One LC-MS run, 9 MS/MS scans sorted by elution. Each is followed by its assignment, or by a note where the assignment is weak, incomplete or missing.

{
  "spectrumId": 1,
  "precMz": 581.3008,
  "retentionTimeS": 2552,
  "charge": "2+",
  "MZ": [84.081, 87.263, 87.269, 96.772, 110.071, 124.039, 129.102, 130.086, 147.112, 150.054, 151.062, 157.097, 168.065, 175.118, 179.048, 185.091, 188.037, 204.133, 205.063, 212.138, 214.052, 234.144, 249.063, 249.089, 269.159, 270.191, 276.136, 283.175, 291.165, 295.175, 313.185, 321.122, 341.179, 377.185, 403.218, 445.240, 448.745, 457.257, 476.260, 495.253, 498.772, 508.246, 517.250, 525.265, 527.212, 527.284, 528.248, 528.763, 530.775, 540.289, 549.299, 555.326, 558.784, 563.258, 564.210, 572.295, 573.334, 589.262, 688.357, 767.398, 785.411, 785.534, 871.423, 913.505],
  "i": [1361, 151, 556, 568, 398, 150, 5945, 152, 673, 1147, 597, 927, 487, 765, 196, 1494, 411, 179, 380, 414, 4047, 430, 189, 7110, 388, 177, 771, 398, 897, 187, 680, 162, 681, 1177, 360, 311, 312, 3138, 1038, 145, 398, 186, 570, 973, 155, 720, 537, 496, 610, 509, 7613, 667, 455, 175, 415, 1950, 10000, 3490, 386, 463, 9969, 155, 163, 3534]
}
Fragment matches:
573.334 → y5
785.411 → y7
549.299 → precursor-CH4SO^2
249.089 → b2
129.102 → y1-H2O
913.505 → y8
589.262 → b5
457.257 → y8^2
572.295 → precursor-H2O^2
185.091 → b2-CH4SO
84.081 → immonium K-NH3
377.185 → b3
525.265 → b5-CH4SO
291.165 → y3
276.136 → internal M(+15.99)K
341.179 → internal KPD
313.185 → b3-CH4SO
147.112 → y1
555.326 → y5-H2O
530.775 → y9^2
767.398 → y7-H2O
234.144 → y2
498.772 → y9-CH4SO^2
283.175 → internal PK(+57.02)
688.357 → y6
448.745 → y8-NH3^2
508.246 → b9^2
871.423 → b7
130.086 → y1-NH3
495.253 → internal PDPK(+57.02)
Sequence: TM(+15.99)KPDPK(+57.02)GSK
Match confidence: 75%
Alternative assignments: something else (25%)

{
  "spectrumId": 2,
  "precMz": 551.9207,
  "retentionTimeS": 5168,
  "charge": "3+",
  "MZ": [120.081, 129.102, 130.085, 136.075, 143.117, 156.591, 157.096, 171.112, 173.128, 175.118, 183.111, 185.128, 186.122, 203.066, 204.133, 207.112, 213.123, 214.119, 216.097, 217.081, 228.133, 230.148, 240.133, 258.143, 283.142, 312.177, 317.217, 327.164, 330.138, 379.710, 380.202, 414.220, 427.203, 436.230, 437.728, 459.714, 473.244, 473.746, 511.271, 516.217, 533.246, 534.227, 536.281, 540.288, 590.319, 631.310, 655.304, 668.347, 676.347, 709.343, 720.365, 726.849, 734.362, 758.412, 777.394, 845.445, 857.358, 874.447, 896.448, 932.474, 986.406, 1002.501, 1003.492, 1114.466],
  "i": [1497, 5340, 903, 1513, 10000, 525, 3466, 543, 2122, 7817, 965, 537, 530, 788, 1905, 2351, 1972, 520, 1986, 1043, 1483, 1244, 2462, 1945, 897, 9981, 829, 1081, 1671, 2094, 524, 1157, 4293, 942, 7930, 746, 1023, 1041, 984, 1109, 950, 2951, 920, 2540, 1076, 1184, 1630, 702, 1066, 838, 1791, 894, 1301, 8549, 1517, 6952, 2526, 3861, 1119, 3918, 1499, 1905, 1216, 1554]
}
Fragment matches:
312.177 → y2
175.118 → y1
427.203 → y3
540.288 → y4
857.358 → b7
655.304 → b5
1114.466 → b9
136.075 → immonium Y
986.406 → b8
120.081 → immonium F
668.347 → y5
156.591 → y2^2
Sequence: KYFSESDEQIN(+0.98)HR
Match confidence: 99%
Alternative assignments: none
Formula: C71H104N20O26
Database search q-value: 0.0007

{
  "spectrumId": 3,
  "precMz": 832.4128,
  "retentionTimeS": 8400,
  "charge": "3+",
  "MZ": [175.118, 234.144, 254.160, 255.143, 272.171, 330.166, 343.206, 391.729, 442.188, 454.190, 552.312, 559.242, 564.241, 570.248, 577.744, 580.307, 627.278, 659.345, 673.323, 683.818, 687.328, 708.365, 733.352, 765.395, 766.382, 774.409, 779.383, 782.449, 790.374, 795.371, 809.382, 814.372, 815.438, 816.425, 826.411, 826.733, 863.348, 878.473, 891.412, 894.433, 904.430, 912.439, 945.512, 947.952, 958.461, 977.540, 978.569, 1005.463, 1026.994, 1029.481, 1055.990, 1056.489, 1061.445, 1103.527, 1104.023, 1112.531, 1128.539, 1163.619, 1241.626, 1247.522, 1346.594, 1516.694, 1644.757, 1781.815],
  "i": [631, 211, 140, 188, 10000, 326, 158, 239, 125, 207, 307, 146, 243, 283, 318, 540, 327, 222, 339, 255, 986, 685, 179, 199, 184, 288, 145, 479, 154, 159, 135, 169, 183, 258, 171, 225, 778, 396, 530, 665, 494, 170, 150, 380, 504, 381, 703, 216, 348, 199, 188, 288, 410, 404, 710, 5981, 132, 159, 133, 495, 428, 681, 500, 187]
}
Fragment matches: nothing assigned
Sequence: no peptide assigned

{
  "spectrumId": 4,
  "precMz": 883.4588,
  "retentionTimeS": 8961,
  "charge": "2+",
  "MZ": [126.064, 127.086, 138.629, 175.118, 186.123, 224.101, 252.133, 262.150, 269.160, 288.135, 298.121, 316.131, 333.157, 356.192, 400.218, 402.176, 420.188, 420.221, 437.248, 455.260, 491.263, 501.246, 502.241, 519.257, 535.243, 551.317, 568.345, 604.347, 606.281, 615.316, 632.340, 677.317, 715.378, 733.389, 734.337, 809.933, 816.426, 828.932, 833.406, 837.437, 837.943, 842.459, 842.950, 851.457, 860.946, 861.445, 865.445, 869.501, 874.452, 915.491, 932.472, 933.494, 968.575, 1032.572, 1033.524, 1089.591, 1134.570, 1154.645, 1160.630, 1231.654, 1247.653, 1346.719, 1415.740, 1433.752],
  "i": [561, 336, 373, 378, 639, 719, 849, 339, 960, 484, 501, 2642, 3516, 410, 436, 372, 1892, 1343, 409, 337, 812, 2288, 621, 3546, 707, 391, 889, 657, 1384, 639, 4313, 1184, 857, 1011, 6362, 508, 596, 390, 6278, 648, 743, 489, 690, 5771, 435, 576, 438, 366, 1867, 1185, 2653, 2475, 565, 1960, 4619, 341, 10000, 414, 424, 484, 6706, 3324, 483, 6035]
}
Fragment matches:
1134.570 → y12
1247.653 → y13
734.337 → y8
833.406 → y9
1433.752 → y15
851.457 → precursor-CH4SO^2
1033.524 → y11
632.340 → b5
519.257 → b4
333.157 → b2
1346.719 → y14
932.472 → y10
316.131 → b2-NH3
933.494 → b8
501.246 → b4-H2O
1032.572 → b9
420.188 → b3
874.452 → precursor-H2O^2
606.281 → y6
420.221 → y4
915.491 → b8-H2O
677.317 → y7
733.389 → b6
269.160 → b2-CH4SO
568.345 → b5-CH4SO
715.378 → b6-H2O
491.263 → a4
535.243 → y5
604.347 → a5
615.316 → b5-NH3
816.426 → b7-H2O
968.575 → b9-CH4SO
809.933 → y16^2
1231.654 → b12
1160.630 → b11
356.192 → b3-CH4SO
175.118 → y1
402.176 → b3-H2O
869.501 → b8-CH4SO
1089.591 → b10
262.150 → y2
455.260 → b4-CH4SO
Sequence: M(+15.99)K(+57.02)SVITTVVGAADSASR
Match confidence: 90%
Alternative assignments: none
Formula: C72H128N22O27S
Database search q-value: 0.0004

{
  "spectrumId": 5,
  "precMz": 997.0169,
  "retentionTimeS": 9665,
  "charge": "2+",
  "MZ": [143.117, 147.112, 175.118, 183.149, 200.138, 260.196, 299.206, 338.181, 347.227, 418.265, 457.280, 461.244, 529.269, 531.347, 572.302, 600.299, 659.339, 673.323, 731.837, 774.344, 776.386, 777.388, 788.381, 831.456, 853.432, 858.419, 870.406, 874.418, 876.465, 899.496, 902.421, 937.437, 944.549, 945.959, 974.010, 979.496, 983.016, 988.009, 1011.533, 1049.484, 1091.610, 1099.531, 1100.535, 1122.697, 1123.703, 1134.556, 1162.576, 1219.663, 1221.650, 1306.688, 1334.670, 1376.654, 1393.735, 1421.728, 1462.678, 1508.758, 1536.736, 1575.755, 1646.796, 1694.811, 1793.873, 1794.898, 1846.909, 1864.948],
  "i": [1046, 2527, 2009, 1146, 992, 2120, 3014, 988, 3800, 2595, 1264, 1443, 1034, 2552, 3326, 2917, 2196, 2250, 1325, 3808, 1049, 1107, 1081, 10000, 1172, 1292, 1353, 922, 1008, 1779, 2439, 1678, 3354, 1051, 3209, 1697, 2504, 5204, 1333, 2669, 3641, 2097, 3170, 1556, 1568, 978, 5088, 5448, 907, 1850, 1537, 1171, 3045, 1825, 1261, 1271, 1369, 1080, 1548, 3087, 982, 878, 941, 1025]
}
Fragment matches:
831.456 → y9
1219.663 → y13
988.009 → precursor-H2O^2
1162.576 → b12
347.227 → y3
1091.610 → y11
944.549 → y10
572.302 → b6
1694.811 → y18
299.206 → b3
1049.484 → b11
418.265 → y4
531.347 → y5
147.112 → y1
902.421 → b10
659.339 → b7
260.196 → y2
1421.728 → y15
1646.796 → b18
1334.670 → y14
1536.736 → y16
731.837 → b16^2
858.419 → b19-H2O^2
457.280 → b5
1462.678 → b16
788.381 → b17^2
1575.755 → b17
1864.948 → y20
200.138 → b2
1793.873 → y19
1846.909 → b20
874.418 → a10
Sequence: KAVSADSS(+27.99)GAFIGGGELASLK
Match confidence: 45%
Alternative assignments: KAVSADS(+27.99)SGAFIGGGELASLK (30%); KAVS(+27.99)ADSSGAFIGGGELASLK (10%)
These differ only in where the modification sits.

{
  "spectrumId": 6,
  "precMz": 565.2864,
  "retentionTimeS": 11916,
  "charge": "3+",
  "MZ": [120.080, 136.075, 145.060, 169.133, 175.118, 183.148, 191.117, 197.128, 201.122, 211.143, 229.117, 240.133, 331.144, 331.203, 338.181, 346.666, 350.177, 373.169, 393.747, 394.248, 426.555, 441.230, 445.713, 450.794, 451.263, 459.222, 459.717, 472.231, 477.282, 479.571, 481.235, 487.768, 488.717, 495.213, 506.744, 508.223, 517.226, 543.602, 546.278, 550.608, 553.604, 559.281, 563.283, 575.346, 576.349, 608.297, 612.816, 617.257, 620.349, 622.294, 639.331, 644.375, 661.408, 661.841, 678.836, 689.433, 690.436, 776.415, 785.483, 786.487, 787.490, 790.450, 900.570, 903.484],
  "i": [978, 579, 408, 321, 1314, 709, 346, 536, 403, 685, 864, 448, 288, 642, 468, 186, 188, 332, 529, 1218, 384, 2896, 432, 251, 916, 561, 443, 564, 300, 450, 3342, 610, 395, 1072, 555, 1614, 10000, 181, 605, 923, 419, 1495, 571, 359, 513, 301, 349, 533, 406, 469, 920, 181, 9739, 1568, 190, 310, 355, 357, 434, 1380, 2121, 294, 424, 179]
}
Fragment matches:
661.408 → y5
559.281 → precursor-H2O^3
175.118 → y1
451.263 → y3
331.203 → y5^2
546.278 → y14^3
136.075 → immonium Y
563.283 → y9^2
506.744 → y8^2
338.181 → y2
479.571 → y12^3
240.133 → b3-H2O
145.060 → b2
612.816 → y10^2
373.169 → b4
644.375 → y5-NH3
Sequence: GSLDPVIPTDPLIYR and a calcium ion in place of two protons (+37.947 Da), position not fixed by the fragments
Match confidence: 90%
Alternative assignments: none

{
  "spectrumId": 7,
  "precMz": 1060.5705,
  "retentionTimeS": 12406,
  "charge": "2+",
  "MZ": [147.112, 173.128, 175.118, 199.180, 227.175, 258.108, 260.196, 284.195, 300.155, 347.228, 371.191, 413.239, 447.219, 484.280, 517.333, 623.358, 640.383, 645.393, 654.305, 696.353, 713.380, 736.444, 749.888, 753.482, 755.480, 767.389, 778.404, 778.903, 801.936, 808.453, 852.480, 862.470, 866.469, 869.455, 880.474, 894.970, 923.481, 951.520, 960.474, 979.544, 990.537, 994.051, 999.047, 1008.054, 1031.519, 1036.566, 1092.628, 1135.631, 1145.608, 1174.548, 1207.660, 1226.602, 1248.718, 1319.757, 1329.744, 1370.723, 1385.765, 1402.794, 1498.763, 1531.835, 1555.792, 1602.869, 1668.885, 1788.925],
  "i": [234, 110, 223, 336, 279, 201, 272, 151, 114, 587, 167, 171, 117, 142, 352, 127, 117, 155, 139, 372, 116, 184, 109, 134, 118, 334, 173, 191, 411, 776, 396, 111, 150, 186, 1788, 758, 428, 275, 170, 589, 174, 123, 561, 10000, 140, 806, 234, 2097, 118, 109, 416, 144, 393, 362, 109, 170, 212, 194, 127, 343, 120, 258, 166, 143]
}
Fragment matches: nothing assigned
Sequence: unassigned

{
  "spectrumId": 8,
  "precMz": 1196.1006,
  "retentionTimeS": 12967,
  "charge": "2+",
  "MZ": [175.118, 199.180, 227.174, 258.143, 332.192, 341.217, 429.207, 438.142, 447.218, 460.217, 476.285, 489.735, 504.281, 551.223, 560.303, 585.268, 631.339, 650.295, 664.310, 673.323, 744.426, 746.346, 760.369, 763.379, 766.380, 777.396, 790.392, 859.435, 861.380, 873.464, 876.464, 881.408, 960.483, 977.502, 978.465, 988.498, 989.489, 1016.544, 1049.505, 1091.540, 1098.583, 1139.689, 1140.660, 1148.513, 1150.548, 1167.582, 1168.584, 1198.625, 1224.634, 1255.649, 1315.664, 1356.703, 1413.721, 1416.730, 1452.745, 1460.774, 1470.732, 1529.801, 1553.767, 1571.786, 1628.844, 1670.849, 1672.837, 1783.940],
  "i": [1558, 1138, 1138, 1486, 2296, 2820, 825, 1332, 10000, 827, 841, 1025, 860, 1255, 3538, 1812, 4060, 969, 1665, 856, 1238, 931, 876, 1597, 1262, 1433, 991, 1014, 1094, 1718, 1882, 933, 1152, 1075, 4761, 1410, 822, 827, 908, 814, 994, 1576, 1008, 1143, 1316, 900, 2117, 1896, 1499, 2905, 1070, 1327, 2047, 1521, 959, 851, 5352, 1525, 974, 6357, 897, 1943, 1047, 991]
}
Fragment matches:
560.303 → y5
1529.801 → y14
1416.730 → y13
861.380 → b8
1315.664 → y12
790.392 → y7
1016.544 → y9
Sequence: AMIEDMAVLTNGQLITEDQGLK isolated at M+1
Match confidence: 75%
Alternative assignments: something else (25%)

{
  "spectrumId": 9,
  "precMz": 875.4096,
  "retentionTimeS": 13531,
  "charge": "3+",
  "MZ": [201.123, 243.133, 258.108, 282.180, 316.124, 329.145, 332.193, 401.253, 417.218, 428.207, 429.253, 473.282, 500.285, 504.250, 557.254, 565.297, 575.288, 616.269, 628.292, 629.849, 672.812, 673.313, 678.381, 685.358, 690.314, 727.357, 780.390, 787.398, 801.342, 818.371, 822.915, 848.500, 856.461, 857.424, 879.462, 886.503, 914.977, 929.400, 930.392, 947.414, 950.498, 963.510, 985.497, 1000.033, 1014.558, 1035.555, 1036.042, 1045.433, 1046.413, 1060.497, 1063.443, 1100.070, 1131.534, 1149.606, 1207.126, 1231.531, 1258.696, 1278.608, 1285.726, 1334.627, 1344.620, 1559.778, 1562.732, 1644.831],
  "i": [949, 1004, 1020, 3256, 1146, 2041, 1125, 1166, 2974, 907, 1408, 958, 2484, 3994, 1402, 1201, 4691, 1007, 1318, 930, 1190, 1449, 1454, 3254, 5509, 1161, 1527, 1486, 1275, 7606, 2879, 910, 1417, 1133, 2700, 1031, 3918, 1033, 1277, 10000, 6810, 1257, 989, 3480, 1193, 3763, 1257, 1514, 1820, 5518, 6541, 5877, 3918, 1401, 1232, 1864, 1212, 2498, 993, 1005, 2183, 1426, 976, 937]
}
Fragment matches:
947.414 → y9
818.371 → y8
1063.443 → b9
1060.497 → y10
690.314 → y7
575.288 → y6
504.250 → y5
1131.534 → y11
282.180 → internal PAL
417.218 → y4
1278.608 → y12
500.285 → internal PALFA
1344.620 → b12
1231.531 → b11
1046.413 → b9-NH3
780.390 → y15^2
1045.433 → b9-H2O
1559.778 → y15
930.392 → y9-NH3
801.342 → y8-NH3
316.124 → b2
332.193 → internal ALF
929.400 → y9-H2O
258.108 → internal EQ
243.133 → internal IE
1562.732 → b14
Sequence: WEYQN(+0.98)GQGVPALFAIEQDASGNAR isolated at M+2
Match confidence: 80%
Alternative assignments: something else (20%)

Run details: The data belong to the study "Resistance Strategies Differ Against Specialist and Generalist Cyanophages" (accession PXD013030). Sample conditions: organism: Synechococcus; treatment: cyanophage infection. Enzymatic digestion was performed using trypsin. Measured on Q Exactive (HCD).